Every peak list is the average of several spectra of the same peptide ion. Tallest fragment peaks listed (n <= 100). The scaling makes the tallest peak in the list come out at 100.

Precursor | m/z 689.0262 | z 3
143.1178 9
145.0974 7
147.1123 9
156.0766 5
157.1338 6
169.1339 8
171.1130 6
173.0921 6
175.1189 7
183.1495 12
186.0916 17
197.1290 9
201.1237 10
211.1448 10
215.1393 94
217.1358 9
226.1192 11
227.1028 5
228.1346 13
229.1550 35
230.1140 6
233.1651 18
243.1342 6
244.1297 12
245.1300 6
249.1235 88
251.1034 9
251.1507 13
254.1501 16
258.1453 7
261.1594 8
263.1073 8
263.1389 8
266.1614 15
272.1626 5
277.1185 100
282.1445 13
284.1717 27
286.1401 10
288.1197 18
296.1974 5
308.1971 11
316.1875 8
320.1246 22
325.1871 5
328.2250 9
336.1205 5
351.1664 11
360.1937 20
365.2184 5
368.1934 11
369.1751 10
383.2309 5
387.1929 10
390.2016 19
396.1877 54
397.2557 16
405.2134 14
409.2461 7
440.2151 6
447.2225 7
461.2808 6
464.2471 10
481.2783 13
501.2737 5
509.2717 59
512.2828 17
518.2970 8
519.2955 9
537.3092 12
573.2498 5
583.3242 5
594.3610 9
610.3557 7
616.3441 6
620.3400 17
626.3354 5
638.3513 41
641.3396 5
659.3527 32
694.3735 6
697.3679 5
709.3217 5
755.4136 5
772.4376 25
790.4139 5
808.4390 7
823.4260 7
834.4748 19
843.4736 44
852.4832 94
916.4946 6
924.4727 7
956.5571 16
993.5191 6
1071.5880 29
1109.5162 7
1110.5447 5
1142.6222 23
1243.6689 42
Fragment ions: 147.11 is y1 | 284.17 is y2 | 397.26 is y3 | 512.28 is y4 | 659.35 is y5 | 772.44 is y6 | 843.47 is y7 | 956.56 is y8 | 1071.59 is y9 | 1142.62 is y10 | 1243.67 is y11 | 277.12 is b2 | 390.20 is b3 | 709.32 is b6 | 1109.52 is b10 | 266.16 is y2-H2O | 641.34 is y5-H2O | 755.41 is y6-NH3 | 249.12 is a2 | 254.15 is internal GIT-H2O | 272.16 is internal GIT | 286.14 is internal DGI | 288.12 is internal TAD | 320.12 is internal FDG | 387.19 is internal DGIT | 447.22 is internal ALFD
Leading candidate: FELFDGITADIALFDIHK (confidence 99%)
Chemical formula: C98H145N21O28; Calculated mass: 2064.0568 Da; Intensity explained: 39%; Residues the ladder does not order: F1-E2, F4-G6

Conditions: The sample comes from Escherichia coli. The technique used to fragment the peptides was HCD.